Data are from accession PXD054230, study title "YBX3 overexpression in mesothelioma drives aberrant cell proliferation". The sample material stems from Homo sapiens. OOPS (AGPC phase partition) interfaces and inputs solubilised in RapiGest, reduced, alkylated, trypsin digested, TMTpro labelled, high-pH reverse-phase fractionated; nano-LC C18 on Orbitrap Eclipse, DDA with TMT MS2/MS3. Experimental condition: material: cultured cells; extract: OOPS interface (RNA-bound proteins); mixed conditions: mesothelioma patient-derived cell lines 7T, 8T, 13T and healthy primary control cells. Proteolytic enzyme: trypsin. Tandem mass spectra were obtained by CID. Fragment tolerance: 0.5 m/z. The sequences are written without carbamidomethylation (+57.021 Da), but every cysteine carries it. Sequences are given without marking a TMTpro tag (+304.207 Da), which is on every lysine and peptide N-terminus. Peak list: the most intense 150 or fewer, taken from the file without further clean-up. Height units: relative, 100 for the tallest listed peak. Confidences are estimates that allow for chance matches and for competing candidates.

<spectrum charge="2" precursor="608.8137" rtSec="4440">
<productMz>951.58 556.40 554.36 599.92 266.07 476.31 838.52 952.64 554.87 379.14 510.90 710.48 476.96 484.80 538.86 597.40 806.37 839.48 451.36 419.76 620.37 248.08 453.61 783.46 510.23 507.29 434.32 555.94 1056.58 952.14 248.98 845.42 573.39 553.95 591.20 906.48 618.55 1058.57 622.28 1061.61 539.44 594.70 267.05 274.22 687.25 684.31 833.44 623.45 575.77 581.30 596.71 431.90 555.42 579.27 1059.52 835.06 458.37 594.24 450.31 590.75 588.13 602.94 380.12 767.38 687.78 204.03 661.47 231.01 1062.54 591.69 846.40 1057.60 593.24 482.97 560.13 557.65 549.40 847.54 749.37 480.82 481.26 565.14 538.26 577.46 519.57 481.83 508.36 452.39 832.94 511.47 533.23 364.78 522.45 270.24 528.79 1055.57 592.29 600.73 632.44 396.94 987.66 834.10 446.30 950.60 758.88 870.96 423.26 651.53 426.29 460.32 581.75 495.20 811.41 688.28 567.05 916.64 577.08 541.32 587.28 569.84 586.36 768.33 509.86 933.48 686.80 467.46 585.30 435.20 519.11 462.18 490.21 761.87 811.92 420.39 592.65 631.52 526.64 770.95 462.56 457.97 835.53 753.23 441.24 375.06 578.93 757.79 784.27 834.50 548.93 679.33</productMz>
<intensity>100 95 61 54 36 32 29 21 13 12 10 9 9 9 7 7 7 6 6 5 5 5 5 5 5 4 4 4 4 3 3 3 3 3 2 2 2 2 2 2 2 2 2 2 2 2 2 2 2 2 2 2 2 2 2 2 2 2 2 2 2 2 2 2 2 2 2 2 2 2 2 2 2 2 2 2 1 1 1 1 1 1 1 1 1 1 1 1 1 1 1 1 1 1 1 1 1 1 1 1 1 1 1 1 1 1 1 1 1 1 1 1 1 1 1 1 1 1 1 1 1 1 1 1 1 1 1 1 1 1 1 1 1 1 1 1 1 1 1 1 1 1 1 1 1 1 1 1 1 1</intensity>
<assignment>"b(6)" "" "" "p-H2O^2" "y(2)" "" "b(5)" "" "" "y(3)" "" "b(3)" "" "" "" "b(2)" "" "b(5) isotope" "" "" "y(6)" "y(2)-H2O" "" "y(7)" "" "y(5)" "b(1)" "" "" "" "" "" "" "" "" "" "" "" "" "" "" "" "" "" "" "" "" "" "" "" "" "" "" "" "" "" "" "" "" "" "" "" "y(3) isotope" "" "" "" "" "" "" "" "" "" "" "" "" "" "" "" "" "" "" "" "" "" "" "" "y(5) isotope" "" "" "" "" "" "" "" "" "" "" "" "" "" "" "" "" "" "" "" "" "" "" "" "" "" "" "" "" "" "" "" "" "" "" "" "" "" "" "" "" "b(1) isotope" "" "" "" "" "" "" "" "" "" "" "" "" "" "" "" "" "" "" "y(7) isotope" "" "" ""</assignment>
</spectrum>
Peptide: EYLGAICS, 99%
Monoisotopic mass: 1215.6130 Da; Error: -0.1 ppm; Intensity explained: 38%; Bond coverage: 5 of 7; Protein's organism: Homo sapiens; Neutral mass: 1215.613 Da